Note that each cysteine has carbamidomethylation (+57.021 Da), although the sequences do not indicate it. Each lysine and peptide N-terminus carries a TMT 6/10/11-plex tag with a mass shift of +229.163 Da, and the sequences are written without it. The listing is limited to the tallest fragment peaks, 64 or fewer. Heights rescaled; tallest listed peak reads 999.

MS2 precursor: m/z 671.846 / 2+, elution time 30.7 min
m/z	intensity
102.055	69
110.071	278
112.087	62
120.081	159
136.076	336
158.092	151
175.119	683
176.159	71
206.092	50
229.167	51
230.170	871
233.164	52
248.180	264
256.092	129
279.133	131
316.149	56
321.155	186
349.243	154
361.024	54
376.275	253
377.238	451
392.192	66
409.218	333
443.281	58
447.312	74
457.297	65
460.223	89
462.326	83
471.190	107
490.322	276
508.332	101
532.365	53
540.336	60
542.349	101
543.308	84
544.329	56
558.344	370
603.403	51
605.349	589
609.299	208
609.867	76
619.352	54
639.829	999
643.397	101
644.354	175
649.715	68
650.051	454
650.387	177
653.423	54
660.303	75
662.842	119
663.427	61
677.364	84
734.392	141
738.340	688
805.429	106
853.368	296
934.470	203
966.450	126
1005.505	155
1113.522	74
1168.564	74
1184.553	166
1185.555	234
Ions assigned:
- 102.055: E immonium
- 112.087: R-NH3 immonium
- 120.081: F immonium
- 136.076: Y immonium
- 158.092: y(1)-NH3
- 175.119: y(1)
- 230.170: whole tag
- 321.155: y(2)-NH3
- 349.243: a(1)
- 377.238: b(1)
- 392.192: y(3)-NH3
- 409.218: y(3)
- 462.326: a(2)
- 490.322: b(2)
- 605.349: b(3)
- 609.299: y(5)
- 662.842: p-H2O 2+
- 734.392: b(4)
- 738.340: y(6)
- 805.429: b(5)
- 853.368: y(7)
- 934.470: b(6)
- 966.450: y(8)
- 1005.505: b(7)
- 1168.564: b(8)
Match: FIN[+0.9840]EAEAYR (prob. 99%)
Molecular formula: C58[13C]4H92N13[15N]O19
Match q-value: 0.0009
Source protein: Protein HflK (hflK, A0A6P1ZMT4)
Location: 244-252
Protein's organism: Oceanidesulfovibrio marinus
Measured neutral mass: 1341.677 Da
Order not shown by the fragments: none

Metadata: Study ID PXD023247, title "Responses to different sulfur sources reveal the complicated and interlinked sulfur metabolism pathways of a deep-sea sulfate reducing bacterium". The sample originates from Oceanidesulfovibrio marinus. Experimental condition: run type: fraction series; strain: CS1; material: cells. Digested with trypsin. Acquisition details: instrument Q Exactive Plus, fragmentation HCD.